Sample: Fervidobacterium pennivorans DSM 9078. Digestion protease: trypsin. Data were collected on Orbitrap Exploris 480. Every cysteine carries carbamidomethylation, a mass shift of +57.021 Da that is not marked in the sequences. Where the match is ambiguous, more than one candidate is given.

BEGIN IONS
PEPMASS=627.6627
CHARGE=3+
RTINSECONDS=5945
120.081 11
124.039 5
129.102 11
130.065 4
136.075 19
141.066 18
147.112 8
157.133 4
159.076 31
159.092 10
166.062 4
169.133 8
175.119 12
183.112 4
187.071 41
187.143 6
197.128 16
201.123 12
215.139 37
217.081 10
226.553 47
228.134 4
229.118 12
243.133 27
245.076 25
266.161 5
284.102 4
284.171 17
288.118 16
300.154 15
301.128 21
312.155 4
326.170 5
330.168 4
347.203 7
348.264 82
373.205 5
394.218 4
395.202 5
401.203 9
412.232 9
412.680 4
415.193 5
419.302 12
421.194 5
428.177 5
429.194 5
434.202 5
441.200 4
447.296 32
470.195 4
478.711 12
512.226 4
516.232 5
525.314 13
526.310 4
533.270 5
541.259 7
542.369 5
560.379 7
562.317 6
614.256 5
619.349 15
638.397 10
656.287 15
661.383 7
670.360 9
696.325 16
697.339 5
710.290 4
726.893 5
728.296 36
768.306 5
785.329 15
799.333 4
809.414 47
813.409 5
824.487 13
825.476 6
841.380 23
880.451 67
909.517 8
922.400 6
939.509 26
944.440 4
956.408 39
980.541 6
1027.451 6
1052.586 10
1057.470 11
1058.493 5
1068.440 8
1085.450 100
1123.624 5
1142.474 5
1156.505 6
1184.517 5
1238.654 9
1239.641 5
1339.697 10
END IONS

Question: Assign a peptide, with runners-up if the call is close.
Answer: GELEITDAIDWLIQHK
Probability: 99%
Alternative assignments: none in contention

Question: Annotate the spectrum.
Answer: y1-H2O+ at 129.102 | y1+ at 147.112 | a2+ at 159.076 | immonium W at 159.092 | b2+ at 187.071 | y2-H2O+ at 266.161 | y2+ at 284.171 | b3+ at 300.154 | y3-H2O+ at 394.218 | y3-NH3+ at 395.202 | a4+ at 401.203 | y3+ at 412.232 | b4+ at 429.194 | y4+ at 525.314 | y9++ at 562.317 | y5+ at 638.397 | y11++ at 670.360 | y12++ at 726.893 | y6+ at 824.487 | y7+ at 939.509 | y8+ at 1052.586 | y9+ at 1123.624 | y10+ at 1238.654 | y11+ at 1339.697

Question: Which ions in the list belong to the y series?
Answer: y1, y2, y3, y4, y5, y6, y7, y8, y9, y10, y11 and y12.